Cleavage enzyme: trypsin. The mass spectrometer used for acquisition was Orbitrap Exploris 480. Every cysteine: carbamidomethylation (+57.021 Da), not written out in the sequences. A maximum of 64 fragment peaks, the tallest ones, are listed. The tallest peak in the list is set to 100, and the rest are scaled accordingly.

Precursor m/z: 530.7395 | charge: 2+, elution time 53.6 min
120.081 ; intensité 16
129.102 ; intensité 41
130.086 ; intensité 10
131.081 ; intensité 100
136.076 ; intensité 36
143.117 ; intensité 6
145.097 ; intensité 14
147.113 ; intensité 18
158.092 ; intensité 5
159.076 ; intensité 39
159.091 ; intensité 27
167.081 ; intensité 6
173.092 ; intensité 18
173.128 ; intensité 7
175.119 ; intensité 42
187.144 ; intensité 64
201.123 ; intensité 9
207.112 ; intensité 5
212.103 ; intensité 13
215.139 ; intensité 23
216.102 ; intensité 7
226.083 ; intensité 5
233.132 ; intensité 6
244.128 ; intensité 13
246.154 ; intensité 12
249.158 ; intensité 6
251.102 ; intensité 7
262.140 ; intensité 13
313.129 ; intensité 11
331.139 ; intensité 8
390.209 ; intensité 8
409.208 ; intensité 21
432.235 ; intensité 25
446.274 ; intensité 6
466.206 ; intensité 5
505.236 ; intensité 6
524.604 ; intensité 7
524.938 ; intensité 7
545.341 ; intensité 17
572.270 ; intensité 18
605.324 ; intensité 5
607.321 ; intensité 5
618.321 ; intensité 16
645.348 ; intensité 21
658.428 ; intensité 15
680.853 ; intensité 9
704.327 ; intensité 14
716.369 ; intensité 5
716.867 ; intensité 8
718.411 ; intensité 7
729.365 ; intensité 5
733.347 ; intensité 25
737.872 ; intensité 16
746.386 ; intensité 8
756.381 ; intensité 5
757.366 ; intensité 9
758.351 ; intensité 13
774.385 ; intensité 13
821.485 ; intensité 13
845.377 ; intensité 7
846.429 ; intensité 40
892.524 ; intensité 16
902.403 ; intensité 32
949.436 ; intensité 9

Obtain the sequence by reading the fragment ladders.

Precursor m/z = 530.7395, charge = 2+, neutral mass = 1059.464 Da.

The y-ion series, read from the C-terminus, with a start of 19.018 (water plus a proton):
y1 147.113: +128.095 = K
y2 262.140: +115.027 = D
y3 409.208: +147.068 = F
y4 572.270: +163.062 = Y
y5 758.351: +186.081 = W
y6 845.377: +87.026 = S
y7 902.403: +57.026 = G
Gap from the last y ion to MH+: 158.07 = perhaps A + S, or G + T (order unknown)

So far the sequence reads <gap 158.07>GSWYFDK, with masses in place of the unread parts.

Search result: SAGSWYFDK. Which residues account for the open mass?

The gap of 158.07 is SA, calculated 158.069.
Calculated mass 1059.466 Da; observed 1059.464 Da.

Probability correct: 99%
Marked peaks:
y1 147.113
y2 262.140
y3 409.208
y4 572.270
y5 758.351
y6 845.377
y7 902.403
b2 159.076
y1-H2O 129.102
y1-NH3 130.086
y2-H2O 244.128
a2 131.081
int(GSW-H2O) 313.129
int(GSW) 331.139
immonium F 120.081
immonium Y 136.076
immonium W 159.091